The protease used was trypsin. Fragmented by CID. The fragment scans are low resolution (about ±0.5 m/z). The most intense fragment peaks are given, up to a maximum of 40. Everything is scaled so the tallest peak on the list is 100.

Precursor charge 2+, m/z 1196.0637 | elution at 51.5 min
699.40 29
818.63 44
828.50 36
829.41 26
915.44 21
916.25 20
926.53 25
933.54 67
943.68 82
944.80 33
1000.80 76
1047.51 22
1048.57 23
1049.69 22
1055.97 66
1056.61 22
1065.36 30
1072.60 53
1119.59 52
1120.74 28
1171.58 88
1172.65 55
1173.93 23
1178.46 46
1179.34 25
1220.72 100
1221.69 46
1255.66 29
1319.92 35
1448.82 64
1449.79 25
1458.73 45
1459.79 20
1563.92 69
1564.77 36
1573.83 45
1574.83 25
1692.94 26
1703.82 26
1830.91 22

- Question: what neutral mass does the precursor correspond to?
  2390.113 Da, found by subtracting 1.00728 from the m/z and multiplying the difference by 2.

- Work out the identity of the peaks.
    699.40 b6
  818.63 y8
  828.50 b7
  926.53 b8-NH3
  933.54 y9
  943.68 b8
  944.80 b8 isotope
  1000.80 y19++
  1048.57 y10
  1065.36 y20++
  1072.60 b9
  1119.59 y11
  1120.74 y11 isotope
  1171.58 b10
  1172.65 b10 isotope
  1220.72 y12
  1221.69 y12 isotope
  1319.92 y13
  1448.82 y14
  1449.79 y14 isotope
  1458.73 b13
  1459.79 b13 isotope
  1563.92 y15
  1564.77 y15 isotope
  1573.83 b14
  1574.83 b14 isotope
  1692.94 y16
  1830.91 b17

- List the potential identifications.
  YVELGHEDEVTADDEAGTITVK (confidence 99%)

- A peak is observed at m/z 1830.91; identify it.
  Peak m/z 1830.91 -> b17: the first 17 residues (YVELGHEDEVTADDEAG), charge 1+.